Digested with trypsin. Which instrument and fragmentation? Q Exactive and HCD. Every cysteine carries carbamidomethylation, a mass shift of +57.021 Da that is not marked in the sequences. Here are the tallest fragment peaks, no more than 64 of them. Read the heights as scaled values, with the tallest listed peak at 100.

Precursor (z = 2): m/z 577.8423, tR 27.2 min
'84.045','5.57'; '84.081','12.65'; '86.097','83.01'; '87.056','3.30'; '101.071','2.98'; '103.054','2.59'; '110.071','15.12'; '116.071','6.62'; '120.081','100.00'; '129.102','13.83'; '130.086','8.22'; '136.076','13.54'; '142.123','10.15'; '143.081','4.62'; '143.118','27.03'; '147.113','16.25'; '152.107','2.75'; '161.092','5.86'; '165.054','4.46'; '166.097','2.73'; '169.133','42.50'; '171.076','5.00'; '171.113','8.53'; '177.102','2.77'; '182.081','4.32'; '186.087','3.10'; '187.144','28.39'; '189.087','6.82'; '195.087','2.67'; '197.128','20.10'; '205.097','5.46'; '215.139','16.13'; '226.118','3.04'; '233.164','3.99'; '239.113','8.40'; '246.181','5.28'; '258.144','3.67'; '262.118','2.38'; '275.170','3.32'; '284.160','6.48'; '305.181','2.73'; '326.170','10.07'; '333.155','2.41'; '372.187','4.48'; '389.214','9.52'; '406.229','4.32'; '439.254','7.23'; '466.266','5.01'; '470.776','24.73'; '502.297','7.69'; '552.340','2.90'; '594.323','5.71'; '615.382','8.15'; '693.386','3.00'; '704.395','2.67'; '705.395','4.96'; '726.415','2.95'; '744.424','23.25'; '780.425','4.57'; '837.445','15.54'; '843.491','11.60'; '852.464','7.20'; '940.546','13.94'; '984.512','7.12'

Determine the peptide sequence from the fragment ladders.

Precursor: m/z 577.8423; charge: 2+; neutral mass: 1153.670 Da.

y ladder (C-terminus first), start = water + proton (19.018):
y1 147.113: +128.095 = K
y2 275.170: +128.057 = Q
y3 389.214: +114.044 = N
y4 502.297: +113.083 = L/I
y5 615.382: +113.085 = L/I
y6 744.424: +129.042 = E
y7 843.491: +99.067 = V
y8 940.546: +97.055 = P
From the final y ion to the full peptide (MH+): 214.13 = perhaps L/I + T (order unknown)

Sequence with mass gaps: [gap 214.13]PVELLNQK. L is written for L/I.

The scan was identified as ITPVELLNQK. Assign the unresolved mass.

214.13 = IT (calculated 214.132)
The whole peptide comes to 1153.671 Da, against 1153.670 measured.

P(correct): 99%
Annotation: immonium E-H2O at 84.045; immonium K-NH3 at 84.081; immonium L/I at 86.097; immonium N at 87.056; immonium Q at 101.071; y1-H2O at 129.102; y1-NH3 at 130.086; y1 at 147.113; a2 at 187.144; b2-H2O at 197.128; b2 at 215.139; y2-NH3 at 258.144; y2 at 275.170; int(PVE) at 326.170; y3-NH3 at 372.187; y3 at 389.214; int(PVEL) at 439.254; y8²⁺ at 470.776; y4 at 502.297; int(PVELL) at 552.340; y5 at 615.382; y6-H2O at 726.415; y6 at 744.424; y7 at 843.491; y8 at 940.546